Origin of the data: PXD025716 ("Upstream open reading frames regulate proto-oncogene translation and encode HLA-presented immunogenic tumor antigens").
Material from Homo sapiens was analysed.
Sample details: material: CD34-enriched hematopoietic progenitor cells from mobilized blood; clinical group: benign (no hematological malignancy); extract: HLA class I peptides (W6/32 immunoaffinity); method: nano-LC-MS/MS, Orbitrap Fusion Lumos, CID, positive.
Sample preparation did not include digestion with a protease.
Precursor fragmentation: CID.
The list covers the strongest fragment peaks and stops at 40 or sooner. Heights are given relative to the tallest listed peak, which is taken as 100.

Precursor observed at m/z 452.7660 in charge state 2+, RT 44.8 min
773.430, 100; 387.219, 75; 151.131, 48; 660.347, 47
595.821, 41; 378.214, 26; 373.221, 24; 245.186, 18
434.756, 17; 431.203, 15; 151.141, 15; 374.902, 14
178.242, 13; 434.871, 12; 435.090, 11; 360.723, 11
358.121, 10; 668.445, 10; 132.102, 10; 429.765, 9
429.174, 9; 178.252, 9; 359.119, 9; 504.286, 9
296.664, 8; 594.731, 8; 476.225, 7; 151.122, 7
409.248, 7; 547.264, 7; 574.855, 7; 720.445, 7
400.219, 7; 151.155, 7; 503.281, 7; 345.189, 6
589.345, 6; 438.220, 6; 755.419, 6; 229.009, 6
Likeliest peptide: SPGPHALLL - confident
Modifications: none | Elemental formula: C42H69N11O11 | Share of listed intensity explained: 48% | Bond coverage: 6 of 8 | Taxon: Homo sapiens
Marked peaks:
ion	m/z
y1	132.102
y2	245.186
y7++	360.723
b8-H2O++	378.214
b8++	387.219
y8++	409.248
b5	476.225
b6	547.264
b7	660.347
y7	720.445
b8-H2O	755.419
b8	773.430